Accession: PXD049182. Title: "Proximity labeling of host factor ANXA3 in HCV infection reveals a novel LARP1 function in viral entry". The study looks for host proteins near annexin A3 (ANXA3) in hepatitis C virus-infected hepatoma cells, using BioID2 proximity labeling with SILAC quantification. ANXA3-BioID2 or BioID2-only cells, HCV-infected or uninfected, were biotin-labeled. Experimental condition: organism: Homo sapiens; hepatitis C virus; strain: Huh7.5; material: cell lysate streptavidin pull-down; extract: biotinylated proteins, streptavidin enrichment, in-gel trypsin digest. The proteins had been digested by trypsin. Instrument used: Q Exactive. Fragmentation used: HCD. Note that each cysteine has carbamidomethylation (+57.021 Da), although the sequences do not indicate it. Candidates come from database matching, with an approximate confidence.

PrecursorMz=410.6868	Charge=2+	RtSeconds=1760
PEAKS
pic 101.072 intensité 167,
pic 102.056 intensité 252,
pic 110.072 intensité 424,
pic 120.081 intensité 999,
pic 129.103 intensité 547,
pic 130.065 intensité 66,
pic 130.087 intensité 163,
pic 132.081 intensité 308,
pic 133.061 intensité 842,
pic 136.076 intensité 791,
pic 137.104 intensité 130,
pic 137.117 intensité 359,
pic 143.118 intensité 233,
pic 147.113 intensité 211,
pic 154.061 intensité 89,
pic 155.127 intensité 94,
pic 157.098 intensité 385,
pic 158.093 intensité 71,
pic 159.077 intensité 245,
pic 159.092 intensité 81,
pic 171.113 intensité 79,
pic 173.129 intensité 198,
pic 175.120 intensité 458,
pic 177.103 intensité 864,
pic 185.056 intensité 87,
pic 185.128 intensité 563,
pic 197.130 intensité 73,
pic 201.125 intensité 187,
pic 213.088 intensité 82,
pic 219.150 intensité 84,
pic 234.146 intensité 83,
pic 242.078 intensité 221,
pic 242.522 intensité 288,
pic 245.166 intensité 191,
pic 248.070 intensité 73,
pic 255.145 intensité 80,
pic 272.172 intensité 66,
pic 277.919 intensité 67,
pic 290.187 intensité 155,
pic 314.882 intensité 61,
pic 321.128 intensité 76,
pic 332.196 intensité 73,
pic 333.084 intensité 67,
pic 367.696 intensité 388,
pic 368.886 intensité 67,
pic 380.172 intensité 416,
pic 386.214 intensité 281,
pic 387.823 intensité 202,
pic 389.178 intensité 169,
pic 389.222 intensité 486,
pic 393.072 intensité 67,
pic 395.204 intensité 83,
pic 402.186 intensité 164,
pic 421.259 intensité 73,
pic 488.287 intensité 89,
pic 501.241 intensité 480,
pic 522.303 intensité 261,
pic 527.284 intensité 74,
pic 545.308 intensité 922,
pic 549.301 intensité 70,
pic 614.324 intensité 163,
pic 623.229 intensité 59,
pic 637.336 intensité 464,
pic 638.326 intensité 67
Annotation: y1+ (185.128) | y2+ (332.196) | y3+ (389.222) | y4+ (488.287) | y5+ (545.308) | b3+ (333.084) | a2+ (248.070) | imm F (120.081)
Shortlist:
- DCGVGFR(+10.01) | near certain
Theoretical neutral mass: 819.3573 Da
Precursor mass error: +2.1 ppm
Explained intensity: 21%
Backbone bonds with an ion: 5 of 6
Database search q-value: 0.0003
Protein: Midkine (MDK, P21741)
Protein positions: 51-57